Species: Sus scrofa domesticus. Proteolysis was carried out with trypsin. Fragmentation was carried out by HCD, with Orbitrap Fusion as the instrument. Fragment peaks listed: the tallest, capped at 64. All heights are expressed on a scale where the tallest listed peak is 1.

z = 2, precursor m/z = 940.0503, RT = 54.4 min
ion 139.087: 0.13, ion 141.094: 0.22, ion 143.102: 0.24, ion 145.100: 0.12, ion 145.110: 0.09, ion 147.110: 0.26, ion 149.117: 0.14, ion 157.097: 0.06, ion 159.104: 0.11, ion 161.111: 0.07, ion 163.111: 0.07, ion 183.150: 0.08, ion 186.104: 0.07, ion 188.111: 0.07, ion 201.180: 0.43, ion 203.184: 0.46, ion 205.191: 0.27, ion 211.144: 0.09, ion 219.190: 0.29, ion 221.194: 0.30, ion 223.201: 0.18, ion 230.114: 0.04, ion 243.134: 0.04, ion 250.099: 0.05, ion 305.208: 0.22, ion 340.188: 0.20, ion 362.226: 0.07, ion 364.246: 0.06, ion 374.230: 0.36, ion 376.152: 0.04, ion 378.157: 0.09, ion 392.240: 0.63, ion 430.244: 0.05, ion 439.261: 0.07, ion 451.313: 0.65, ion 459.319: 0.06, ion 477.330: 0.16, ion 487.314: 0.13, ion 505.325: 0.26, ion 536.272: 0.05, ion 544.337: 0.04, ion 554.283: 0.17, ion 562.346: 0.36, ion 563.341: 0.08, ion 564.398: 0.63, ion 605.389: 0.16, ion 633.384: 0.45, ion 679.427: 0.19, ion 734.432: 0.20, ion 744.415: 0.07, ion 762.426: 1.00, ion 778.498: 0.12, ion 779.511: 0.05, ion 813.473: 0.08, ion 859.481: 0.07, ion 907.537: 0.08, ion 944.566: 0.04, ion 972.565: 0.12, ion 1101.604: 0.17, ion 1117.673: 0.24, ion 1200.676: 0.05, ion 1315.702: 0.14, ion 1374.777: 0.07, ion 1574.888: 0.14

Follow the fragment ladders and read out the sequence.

Since the precursor at m/z 940.0503 has charge 2+, its neutral mass is 1878.086 Da.

y series | from C-terminus | start H2O + H+ (19.018):
y1 451.313: +432.295 = K(+304.21)
y2 564.398: +113.085 = L/I
y3 679.427: +115.029 = D
y4 778.498: +99.071 = V
y5 907.537: +129.039 = E
y7 1117.673: +210.136 = a gap consistent with L/I + P
y 1374.777: +257.104 = a gap consistent with A + W, or E + Q
From the end of the y ladder to the whole peptide (MH+): 504.32 = a gap consistent with L/I + S, or T + V, after taking off the terminal +304.21

The b ladder begins at 1.007 (a proton) and is read from the N-terminus:
b1 392.240: +391.233 = S with the terminal +304.21
b2 505.325: +113.085 = L/I
b3 562.346: +57.021 = G
b4 633.384: +71.038 = A
b5 762.426: +129.042 = E
b6 859.481: +97.055 = P
b7 972.565: +113.084 = L/I
b8 1101.604: +129.039 = E
b9 1200.676: +99.072 = V
b10 1315.702: +115.026 = D
The whole peptide (MH+ - H2O) lies 545.38 above the last b ion, matching a gap consistent with K(+304.21) + L/I

The matching peptide is (itraq8)-SLGAEPLEVDLK(itraq8); 1878.092 Da is its calculated mass. The masses do not tell L from I, so that choice is not read from the ladders.

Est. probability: 99%
Fragment annotation:
mz,ion
762.426,b5
451.313,y1
564.398,y2
392.240,b1
633.384,b4
562.346,b3
505.325,b2
1117.673,y7
734.432,a5
340.188,internal-EPL
679.427,y3
1101.604,b8
554.283,internal-PLEVD
605.389,a4
477.330,a2
1315.702,b10
487.314,b2-H2O
778.498,y4
972.565,b7
211.144,internal-PL
183.150,internal-PL-CO
907.537,y5
859.481,b6
744.415,b5-H2O
1374.777,y10
364.246,a1
1200.676,b9
944.566,a7
544.337,b3-H2O
243.134,internal-LE